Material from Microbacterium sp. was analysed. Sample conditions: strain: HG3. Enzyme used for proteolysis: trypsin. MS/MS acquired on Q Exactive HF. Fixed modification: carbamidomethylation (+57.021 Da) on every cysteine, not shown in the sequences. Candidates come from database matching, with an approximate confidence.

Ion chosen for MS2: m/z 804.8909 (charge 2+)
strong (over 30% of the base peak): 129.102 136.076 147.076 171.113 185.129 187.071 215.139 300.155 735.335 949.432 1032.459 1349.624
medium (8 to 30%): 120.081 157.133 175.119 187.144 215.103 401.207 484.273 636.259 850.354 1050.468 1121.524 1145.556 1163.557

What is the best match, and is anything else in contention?
GGKDYDVDVTLGELAG (99%)

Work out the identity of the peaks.
ion	m/z
immonium Y	136.076
y2	147.076
LA-CO internal	157.133
LG internal	171.113
LA internal	185.129
GE internal	187.071
TL-CO internal	187.144
DV internal	215.103
TL internal	215.139
LGE internal	300.155
b6	636.259
b7	735.335
b8	850.354
b9	949.432
b10-H2O	1032.459
b10	1050.468
b11-H2O	1145.556
b11	1163.557
b13	1349.624

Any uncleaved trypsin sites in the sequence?
1; cleavage was missed after K3.

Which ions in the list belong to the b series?
b6, b7, b8, b9, b10, b11 and b13.